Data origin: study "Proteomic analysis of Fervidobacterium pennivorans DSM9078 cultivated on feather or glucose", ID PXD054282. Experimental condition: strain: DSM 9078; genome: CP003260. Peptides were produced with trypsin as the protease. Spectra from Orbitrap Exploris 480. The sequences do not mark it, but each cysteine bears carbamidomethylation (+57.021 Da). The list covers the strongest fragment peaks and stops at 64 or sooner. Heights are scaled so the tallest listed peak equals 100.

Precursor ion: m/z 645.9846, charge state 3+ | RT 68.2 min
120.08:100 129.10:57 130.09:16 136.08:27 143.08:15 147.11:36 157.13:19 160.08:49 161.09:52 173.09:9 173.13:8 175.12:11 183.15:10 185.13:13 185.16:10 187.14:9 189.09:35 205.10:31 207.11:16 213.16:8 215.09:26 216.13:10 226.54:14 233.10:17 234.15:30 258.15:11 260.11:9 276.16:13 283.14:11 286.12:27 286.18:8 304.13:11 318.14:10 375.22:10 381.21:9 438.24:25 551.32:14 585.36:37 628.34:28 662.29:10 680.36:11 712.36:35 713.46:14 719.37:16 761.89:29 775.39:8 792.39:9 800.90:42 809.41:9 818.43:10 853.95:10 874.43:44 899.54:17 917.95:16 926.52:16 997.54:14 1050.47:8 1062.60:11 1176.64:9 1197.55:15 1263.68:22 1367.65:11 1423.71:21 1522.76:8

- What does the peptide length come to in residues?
  It has 16 residues.

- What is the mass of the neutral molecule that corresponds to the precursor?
  It is 1934.932 Da, since (m/z − 1.00728) × 3 gives that value.

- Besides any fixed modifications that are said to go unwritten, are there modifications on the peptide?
  Negative.

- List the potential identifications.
  TSFYTREELEEIGFSK (confident, 99%)

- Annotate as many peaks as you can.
  147.11 y(1)
234.15 y(2)
381.21 y(3)
438.24 y(4)
551.32 y(5)
680.36 y(6)
809.41 y(7)
719.37 y(12) 2+
800.90 y(13) 2+
874.43 y(14) 2+
917.95 y(15) 2+
189.09 b(2)
129.10 y(1)-H2O
130.09 y(1)-NH3
216.13 y(2)-H2O
318.14 b(3)-H2O
161.09 a(2)
120.08 Imm-F
136.08 Imm-Y

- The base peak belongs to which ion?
  At m/z 120.08 the ion is Imm-F, which denotes the immonium ion of phenylalanine.

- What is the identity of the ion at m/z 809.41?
  m/z 809.41: y(7), the last 7 residues (EEIGFSK), charge 1+.

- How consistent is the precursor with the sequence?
  The calculated m/z is 645.9827, so the error is +3.0 ppm.